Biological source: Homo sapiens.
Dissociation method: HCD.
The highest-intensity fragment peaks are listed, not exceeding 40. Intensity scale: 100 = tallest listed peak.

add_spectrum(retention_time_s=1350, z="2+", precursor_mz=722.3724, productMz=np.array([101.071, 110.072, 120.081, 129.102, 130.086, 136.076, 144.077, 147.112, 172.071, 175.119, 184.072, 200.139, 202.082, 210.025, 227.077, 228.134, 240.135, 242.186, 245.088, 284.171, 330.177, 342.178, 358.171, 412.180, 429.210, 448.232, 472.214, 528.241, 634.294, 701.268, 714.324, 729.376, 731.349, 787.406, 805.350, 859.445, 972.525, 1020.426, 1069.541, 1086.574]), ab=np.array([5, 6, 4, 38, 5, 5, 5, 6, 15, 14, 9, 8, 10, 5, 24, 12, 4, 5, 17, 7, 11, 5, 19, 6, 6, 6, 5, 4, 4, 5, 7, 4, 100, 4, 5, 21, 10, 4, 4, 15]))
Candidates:
#1 (carb)-SNLNLKPGEC(cam)LR - 99%
PTMs: carbamylation on the N-terminus and carbamidomethylation on C10
Formula: C59H102N20O20S
Calculated mass: 1442.7300 Da
Cleavages seen: 8 of 11
Protein match: Galectin-1 (LGALS1, P09382)
Protein positions: 8-19
Order not shown by the fragments: S1-N2, G8-E9, C10-L11
Ion assignments: 175.119 (y1); 448.232 (y3); 634.294 (y5); 731.349 (y6); 859.445 (y7); 972.525 (y8); 1086.574 (y9); 245.088 (b2); 358.171 (b3); 472.214 (b4); 714.324 (y6-NH3); 1069.541 (y9-NH3); 227.077 (b2-H2O); 330.177 (a3); 200.139 (int NL-CO); 228.134 (int NL); 242.186 (int LK); 342.178 (int NLN)